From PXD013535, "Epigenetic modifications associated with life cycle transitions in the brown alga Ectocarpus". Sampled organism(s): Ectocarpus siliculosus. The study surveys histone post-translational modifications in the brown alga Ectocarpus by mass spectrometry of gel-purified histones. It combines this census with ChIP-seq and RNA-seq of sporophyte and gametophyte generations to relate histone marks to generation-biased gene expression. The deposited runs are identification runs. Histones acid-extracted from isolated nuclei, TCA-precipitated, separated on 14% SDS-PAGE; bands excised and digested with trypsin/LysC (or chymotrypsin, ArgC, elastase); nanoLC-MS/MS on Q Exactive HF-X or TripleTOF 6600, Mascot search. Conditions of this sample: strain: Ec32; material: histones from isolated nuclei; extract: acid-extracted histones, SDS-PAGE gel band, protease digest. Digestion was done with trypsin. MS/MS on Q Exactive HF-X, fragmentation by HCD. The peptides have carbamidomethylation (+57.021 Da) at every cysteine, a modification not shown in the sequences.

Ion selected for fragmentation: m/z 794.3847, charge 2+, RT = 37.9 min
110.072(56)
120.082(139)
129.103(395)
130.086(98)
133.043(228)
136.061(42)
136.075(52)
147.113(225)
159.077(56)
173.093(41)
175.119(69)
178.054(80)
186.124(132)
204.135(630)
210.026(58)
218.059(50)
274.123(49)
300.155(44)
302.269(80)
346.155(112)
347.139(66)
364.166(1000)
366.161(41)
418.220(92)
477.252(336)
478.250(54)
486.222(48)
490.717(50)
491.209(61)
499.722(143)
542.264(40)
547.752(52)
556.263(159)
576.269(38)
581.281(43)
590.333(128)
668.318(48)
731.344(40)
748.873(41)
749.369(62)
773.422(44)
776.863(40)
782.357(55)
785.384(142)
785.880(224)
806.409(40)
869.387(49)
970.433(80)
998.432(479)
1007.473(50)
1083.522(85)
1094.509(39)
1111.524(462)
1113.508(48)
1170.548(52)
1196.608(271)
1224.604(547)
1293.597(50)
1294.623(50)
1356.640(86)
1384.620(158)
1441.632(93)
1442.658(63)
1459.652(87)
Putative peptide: FNRYSNSELLCGK
Confidence: 99%
Mods: only the fixed ones
Calculated mass: 1586.7511 Da
Precursor error: +2.3 ppm
Share of listed intensity explained: 83%
Cleavages seen: 10 of 12
From protein: Photosystem I reaction center subunit III (psaF, D1J7A8)
Taxon: Ectocarpus siliculosus
Assigned peaks:
- 120.08: F immonium
- 129.10: y1-H2O
- 130.09: y1-NH3
- 133.04: C(cam) immonium
- 136.08: Y immonium
- 147.11: y1
- 186.12: y2-H2O
- 204.14: y2
- 218.06: internal CG
- 274.12: internal LC
- 346.16: y3-H2O
- 347.14: y3-NH3
- 364.17: y3
- 418.22: b3
- 477.25: y4
- 490.72: b8-H2O^2
- 491.21: b8-NH3^2
- 499.72: b8^2
- 547.75: b9-NH3^2
- 556.26: b9^2
- 581.28: b4
- 590.33: y5
- 668.32: b5
- 782.36: b6
- 785.38: parent-H2O^2
- 785.88: parent-NH3^2
- 806.41: y7
- 869.39: b7
- 970.43: a8
- 998.43: b8
- 1007.47: y9
- 1083.52: a9
- 1111.52: b9
- 1170.55: y10
- 1196.61: a10
- 1224.60: b10
- 1356.64: a11
- 1384.62: b11